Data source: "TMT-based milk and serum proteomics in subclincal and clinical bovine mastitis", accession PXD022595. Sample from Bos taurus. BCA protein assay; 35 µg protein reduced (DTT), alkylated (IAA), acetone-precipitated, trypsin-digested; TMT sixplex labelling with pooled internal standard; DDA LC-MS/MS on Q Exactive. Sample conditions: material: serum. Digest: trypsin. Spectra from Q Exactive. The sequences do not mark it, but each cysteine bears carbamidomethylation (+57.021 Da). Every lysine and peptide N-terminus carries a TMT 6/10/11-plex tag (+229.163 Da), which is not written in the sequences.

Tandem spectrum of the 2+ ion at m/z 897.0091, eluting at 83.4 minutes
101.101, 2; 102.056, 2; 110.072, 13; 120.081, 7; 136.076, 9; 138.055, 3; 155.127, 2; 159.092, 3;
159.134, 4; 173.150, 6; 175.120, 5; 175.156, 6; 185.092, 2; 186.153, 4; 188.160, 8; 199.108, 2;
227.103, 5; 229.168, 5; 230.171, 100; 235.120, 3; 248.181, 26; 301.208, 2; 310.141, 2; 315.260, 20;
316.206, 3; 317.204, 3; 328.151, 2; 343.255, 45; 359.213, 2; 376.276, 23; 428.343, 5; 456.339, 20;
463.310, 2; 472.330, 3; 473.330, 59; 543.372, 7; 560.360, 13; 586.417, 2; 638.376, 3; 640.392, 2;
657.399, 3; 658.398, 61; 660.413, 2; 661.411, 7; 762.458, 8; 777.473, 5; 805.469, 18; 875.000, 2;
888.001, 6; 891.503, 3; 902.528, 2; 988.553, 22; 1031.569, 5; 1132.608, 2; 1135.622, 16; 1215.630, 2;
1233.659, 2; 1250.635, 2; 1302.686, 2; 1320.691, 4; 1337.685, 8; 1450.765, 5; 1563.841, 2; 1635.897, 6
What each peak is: imm. E at 102.056, imm. F at 120.081, int. SP at 185.092, int. PE-CO at 199.108, int. PE at 227.103, tag ion at 230.171, int. PET-H2O at 310.141, a1 at 315.260, int. PET at 328.151, b1 at 343.255, y1 at 376.276, a2 at 428.343, b2 at 456.339, y2 at 473.330, b3 at 543.372, y3 at 560.360, b4-H2O at 640.392, b4 at 658.398, y4 at 661.411, y5 at 762.458, a5 at 777.473, b5 at 805.469, precursor-H2O 2+ at 888.001, y6 at 891.503, b6 at 902.528, y7 at 988.553, b7 at 1031.569, b8 at 1132.608, y8 at 1135.622, b9 at 1233.659, b10-H2O at 1302.686, b10 at 1320.691, y10 at 1337.685, y11 at 1450.765
Interpretation: LISDFPETTSPK
Estimated confidence: secure
Competing matches: n/a
Monoisotopic mass: 1792.0024 Da | Mass error: +0.7 ppm | Matched intensity: 78% | Backbone bonds with an ion: 11 of 11 | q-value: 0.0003 | Order taken from the database: none